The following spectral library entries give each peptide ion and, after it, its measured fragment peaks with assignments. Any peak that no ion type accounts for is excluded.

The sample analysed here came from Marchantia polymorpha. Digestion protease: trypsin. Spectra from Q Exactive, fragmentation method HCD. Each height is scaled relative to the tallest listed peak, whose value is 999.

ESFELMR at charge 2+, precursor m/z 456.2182
102.055	141	a1
104.053	35	imm M
120.081	999	imm F
158.093	30	y1-NH3
175.119	232	y1
189.088	65	a2
199.072	81	b2-H2O
207.112	74	int SF-CO
215.140	19	int EL-CO
217.083	30	b2
235.108	34	int SF
243.135	25	int EL
249.124	55	int FE-CO
277.117	114	int FE
289.135	42	y2-NH3
306.159	233	y2
339.176	25	y5-H2O(2+)
346.141	41	b3-H2O
348.179	36	y5(2+)
402.215	17	y3-NH3
419.244	381	y3
475.184	20	b4-H2O
530.276	137	y4-H2O
548.287	327	y4
695.355	175	y5
782.378	55	y6
Confidence: very high

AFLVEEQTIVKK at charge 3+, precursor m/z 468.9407
101.072	64	imm Q
102.056	119	imm E
120.081	999	imm F
129.103	278	y1-H2O
130.087	68	y1-NH3
147.114	145	y1
185.166	440	int LV-CO
191.119	682	a2
201.125	114	int VE-CO
213.160	177	int LV
219.114	367	b2
228.172	55	int VK
229.120	62	int VE
233.166	86	int FL-CO
261.162	67	int FL
275.209	133	y2
374.279	87	y3
423.256	49	y7(2+)
478.775	75	y8-H2O(2+)
487.784	47	y8(2+)
537.321	170	y9(2+)
588.402	59	y5
593.857	105	y10(2+)
594.359	145	y10(2+)+i
716.469	62	y6
845.506	93	y7
974.561	241	y8
Confidence: very high

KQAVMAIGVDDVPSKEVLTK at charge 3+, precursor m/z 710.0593
101.072	143	imm Q
102.056	92	imm E
104.053	95	imm M
129.103	999	y1-H2O
147.113	201	y1
239.151	98	b2-H2O
240.135	109	b2-NH3
248.161	173	y2
299.173	98	int QAV
302.154	96	int AVM
373.194	88	int AVMA
387.153	136	int GVDD
451.273	558	y8(2+)
500.805	153	y9(2+)
558.312	130	b5
629.343	138	b6
654.378	113	int PSKEVL
693.876	104	y13(2+)
742.438	176	b7
750.419	92	y14(2+)
771.453	211	a8
799.452	192	b8
851.456	177	y16(2+)
901.537	654	y8
1128.581	217	b11
1230.643	97	y11
Confidence: very high

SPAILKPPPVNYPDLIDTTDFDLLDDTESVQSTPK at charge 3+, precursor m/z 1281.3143
120.081	116	imm F
129.103	526	y1-H2O
136.076	277	imm Y
141.103	105	int PA-CO
147.114	144	y1
157.098	116	a2
169.098	202	int PA
185.092	268	b2
213.087	239	int PD
226.156	102	y2-H2O
228.134	242	a3
229.120	96	int DL
238.119	90	b3-H2O
242.187	238	int LK
244.166	766	y2
256.130	742	b3
282.182	188	int PAI
326.171	259	int PDL
341.218	372	a4
345.214	245	y3
351.205	121	b4-H2O
369.215	999	b4
391.236	96	int PPPV
432.247	192	y4
454.303	193	a5
464.289	154	b5-H2O
482.299	883	b5
554.283	129	int PDLID
560.304	362	y5
610.394	588	b6
639.362	101	b12(2+)
639.869	120	b12(2+)+i
668.344	146	int PPPVNY
746.407	255	y7
875.442	137	y8
976.512	205	y9
1000.618	94	b10
1091.530	236	y10
1114.651	127	b11
1206.556	599	y11
1277.725	295	b12
1319.639	366	y12
1547.731	96	y14
Confidence: very high

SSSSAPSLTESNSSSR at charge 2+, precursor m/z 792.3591
175.072	137	b2
175.120	70	y1
244.095	118	b3-H2O
402.164	194	b5-H2O
573.773	58	y11-H2O(2+)
582.781	307	y11(2+)
583.282	336	y11(2+)+i
637.289	97	y6
766.328	104	y7
867.383	244	y8
980.469	89	y9
1164.556	999	y11
Confidence: very high